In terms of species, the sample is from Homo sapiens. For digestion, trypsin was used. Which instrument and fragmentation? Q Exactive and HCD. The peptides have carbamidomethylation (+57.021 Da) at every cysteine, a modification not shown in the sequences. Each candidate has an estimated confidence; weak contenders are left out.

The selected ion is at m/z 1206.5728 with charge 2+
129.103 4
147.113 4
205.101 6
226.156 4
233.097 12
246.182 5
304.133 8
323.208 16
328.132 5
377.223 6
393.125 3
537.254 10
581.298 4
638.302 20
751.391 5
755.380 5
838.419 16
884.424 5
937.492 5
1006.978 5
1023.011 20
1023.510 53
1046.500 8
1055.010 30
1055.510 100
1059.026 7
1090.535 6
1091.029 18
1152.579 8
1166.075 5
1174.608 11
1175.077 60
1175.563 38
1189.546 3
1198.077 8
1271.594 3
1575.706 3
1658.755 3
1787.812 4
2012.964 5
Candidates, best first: {"TMAPPKEEM[Oxidation]TQSQVSITCMVK": "99%"}
Calculated mass: 2411.1205 Da; Error: +4.4 ppm; Bonds covered: 13 of 20; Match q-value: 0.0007; Precursor neutral mass: 2411.131 Da; Specificity: one end was not made by the enzyme; Order not fixed by the main ion series: T1-M2, P4-E7, M9-Q11, S12-Q13
Assigned peaks: 129.103 y1-H2O+, 147.113 y1+, 205.101 a2+, 233.097 b2+, 246.182 y2+, 304.133 b3+, 323.208 PPK internal, 377.223 y3+, 393.125 TCM internal, 537.254 y4+, 581.298 PPKEE internal, 638.302 y5+, 751.391 y6+, 755.380 b7+, 838.419 y7+, 884.424 b8+, 937.492 y8+, 1023.011 y18-CH4SO++, 1046.500 y18-NH3++, 1055.010 y18++, 1090.535 y19++, 1152.579 y10+